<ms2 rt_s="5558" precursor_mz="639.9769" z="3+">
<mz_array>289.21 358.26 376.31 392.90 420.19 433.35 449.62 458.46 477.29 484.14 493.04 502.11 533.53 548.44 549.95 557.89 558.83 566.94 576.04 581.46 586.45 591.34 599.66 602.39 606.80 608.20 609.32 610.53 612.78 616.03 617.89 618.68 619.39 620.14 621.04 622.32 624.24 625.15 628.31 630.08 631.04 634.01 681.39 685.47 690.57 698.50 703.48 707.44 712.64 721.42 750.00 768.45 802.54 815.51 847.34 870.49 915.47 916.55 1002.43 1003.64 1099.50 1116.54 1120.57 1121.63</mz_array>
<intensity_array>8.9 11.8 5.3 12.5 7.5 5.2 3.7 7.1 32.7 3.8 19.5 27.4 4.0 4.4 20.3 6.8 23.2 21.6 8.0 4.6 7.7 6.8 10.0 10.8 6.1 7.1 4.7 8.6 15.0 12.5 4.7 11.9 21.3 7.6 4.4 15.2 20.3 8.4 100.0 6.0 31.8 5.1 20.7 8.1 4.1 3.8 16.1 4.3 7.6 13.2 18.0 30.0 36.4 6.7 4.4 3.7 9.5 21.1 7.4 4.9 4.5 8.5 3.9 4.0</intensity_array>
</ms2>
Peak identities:
* 289.21 = y2 +NR
* 420.19 = y3 +M
* 477.29 = y4 +G
* 624.24 = y5 +F
* 681.39 = y6 +G
* 768.45 = y7 +S
* 915.47 = y8 +M(+15.99)
* 458.46 = y8++
* 1002.43 = y9 +S
* 1116.54 = y10 +N
* 558.83 = y10++
* 358.26 = b1 +(+229.16)-Q
* 602.39 = b3 +PF
* 703.48 = b4 +T
* 802.54 = b5 +V
* 916.55 = b6 +N
* 576.04 = b8++ +SM(+15.99)
* 619.39 = b9++ +S
* 721.42 = b11++ +GF
* 750.00 = b12++ +G
* 815.51 = b13++ +M
* 1099.50 = y10-NH3
* 549.95 = y10-H2O++
* 685.47 = b4-H2O
* 566.94 = b8-H2O++
* 610.53 = b9-H2O++
* 502.11 = y9++ or b7++
* 625.15 = y5 isotope
Suggested sequence: (+229.16)-QPFTVNSM(+15.99)SGFGMNR 99%
Explained intensity: 54%
Bond coverage: 12 of 14
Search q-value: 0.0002
From protein: CCR4-NOT transcription complex subunit 2 (CNOT2, Q9NZN8)
Species: Homo sapiens
Precursor neutral mass: 1916.909 Da
Residues whose order the peaks leave open: P2-F3, N14-R15

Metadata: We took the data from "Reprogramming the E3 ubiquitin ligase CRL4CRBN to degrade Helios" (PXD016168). Organism(s): Homo sapiens. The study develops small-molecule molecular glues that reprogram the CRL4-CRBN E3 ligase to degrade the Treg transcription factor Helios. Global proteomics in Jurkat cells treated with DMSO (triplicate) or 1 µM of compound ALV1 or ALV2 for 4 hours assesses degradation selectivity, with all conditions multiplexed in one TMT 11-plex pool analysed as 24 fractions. Sample details: run type: fraction series; strain: Jurkat; material: cells; health: T-cell acute lymphoblastic leukemia cell line; time: 4 hours; tmt channels: vehicle (DMSO) x3, ALV1 1 µM, ALV2 1 µM; fraction: 15. Proteins were proteolysed with trypsin. Spectra were recorded on Orbitrap Fusion Lumos using CID fragmentation. Fragment masses are of low resolution, good to about 0.5 m/z.